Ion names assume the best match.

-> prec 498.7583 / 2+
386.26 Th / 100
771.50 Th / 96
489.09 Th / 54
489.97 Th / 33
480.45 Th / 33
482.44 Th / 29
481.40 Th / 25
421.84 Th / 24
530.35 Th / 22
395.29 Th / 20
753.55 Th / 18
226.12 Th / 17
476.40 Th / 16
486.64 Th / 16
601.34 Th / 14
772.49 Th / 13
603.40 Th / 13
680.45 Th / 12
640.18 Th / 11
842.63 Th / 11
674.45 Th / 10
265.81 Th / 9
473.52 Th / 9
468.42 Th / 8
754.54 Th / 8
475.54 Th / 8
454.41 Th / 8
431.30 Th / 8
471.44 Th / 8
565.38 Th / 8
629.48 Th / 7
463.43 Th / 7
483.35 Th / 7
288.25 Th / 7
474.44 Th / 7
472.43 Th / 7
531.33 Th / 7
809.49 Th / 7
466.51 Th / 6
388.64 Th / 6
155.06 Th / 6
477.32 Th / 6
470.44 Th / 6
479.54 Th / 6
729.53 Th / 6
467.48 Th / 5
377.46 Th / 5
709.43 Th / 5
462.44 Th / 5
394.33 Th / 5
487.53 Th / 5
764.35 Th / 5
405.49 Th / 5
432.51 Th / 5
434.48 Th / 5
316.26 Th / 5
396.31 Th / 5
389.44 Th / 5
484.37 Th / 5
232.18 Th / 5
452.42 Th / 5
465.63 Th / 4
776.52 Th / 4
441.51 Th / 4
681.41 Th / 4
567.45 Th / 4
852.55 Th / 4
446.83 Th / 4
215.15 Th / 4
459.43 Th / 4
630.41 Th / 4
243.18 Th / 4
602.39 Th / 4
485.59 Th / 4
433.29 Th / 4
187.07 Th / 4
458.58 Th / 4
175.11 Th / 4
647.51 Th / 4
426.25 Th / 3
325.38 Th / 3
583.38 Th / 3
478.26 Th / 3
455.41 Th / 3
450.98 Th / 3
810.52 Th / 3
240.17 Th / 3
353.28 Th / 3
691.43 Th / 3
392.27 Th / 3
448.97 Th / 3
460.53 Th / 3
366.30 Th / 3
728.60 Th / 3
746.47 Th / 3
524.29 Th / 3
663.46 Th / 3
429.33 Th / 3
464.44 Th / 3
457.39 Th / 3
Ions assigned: 175.11 (y1), 226.12 (b3), 288.25 (y2), 386.26 (y7 2+), 394.33 (b5), 421.84 (y8 2+), 603.40 (y5), 674.45 (y6), 691.43 (b8-H2O), 709.43 (b8), 753.55 (y7-H2O), 771.50 (y7), 772.49 (y7 isotope), 842.63 (y8)
Peptide call: GPAPAGEQ[+0.9840]LR
Chance of being right: 95%
Next best: none
PTMs: deamidation on Q8 | Formula: C42H69N13O15 | Mass error: -1.6 ppm | Bonds covered: 6 of 9 | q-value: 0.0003 | From protein: Nucleolar protein 6 (NOL6, Q9H6R4) | Residues: 2-11 | Organism: Homo sapiens | Order not shown by the fragments: G1-P2, G6-Q8

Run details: Species: Homo sapiens. CARPID: dCasRx-guided biotin ligase labelling of lncRNA-proximal proteins in HEK293T cells, streptavidin enrichment of biotinylated proteins, digestion and quantitative LC-MS/MS. The sample: strain: HEK293T; material: cells; treatment: bait: MALAT1-targeting guide RNA; method: CARPID proximity labelling, LC-MS/MS. Digestion was done with trypsin. Fragment tolerance: 0.5 m/z.